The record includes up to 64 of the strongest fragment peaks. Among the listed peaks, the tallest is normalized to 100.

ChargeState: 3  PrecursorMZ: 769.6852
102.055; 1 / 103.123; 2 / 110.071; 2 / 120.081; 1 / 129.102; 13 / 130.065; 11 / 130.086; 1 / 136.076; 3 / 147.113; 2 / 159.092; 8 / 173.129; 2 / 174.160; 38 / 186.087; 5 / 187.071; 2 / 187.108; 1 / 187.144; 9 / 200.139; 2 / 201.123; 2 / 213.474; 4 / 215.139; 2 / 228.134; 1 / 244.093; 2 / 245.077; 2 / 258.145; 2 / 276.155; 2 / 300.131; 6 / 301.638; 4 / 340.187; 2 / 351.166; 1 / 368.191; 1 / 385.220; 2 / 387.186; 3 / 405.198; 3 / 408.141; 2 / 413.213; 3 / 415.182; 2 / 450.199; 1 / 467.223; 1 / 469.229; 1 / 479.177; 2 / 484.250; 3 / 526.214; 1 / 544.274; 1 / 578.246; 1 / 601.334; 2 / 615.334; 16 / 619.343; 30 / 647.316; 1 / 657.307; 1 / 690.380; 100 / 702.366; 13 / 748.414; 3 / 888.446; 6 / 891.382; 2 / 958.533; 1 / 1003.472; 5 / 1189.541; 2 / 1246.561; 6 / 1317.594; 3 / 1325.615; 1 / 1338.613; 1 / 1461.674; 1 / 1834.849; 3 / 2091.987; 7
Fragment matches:
102.06	imm(E)
129.10	y1-H2O
130.09	y1-NH3
136.08	imm(Y)
147.11	y1
159.09	imm(W)
186.09	b2
228.13	internal VAG
244.09	internal GGE
258.15	y2-H2O
276.16	y2
300.13	b3
340.19	internal PIE
385.22	a4
387.19	y3-H2O
405.20	y3
408.14	internal YED
413.21	b4
415.18	internal EDVA
467.22	b5-NH3
469.23	internal PIEE
479.18	internal AYED
484.25	b5
615.33	y5
647.32	b6
702.37	y6
888.45	y7
891.38	b8
1003.47	y8
1189.54	y10
1246.56	y11
1317.59	y12
Best candidate: ANNIAYEDVAGGEDWSPIEEK
Certainty: 99%
Elemental formula: C100H147N25O38
Calculated mass: 2306.0339 Da
Explained intensity: 33%
Bonds covered: 16 of 20
Measured neutral mass: 2306.034 Da
Residues whose order the peaks leave open: A1-N2, E7-D8, G12-E13, P17-I18

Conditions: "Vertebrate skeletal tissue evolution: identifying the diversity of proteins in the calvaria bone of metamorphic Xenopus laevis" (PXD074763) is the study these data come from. Sample origin: Xenopus laevis. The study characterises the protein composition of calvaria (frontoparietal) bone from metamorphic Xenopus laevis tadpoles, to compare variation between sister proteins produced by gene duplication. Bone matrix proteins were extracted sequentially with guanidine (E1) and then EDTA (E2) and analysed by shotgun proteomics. Stage NF60 calvaria cleaned with collagenase/trypsin and dried, chondroitinase-treated, then extracted sequentially with 4 M guanidine (E1) and 0.5 M EDTA (E2). SP3 cleanup and trypsin digestion, reversed-phase nanoLC on UltiMate 3000 with Q Exactive HF-X, HCD. Sample conditions: material: calvaria bone (frontoparietal); time: stage NF60 (metamorphic tadpole). The peptides result from digestion with trypsin. Instrument used: Q Exactive HF-X. The software merged each recognised isotope cluster into one peak at charge 1.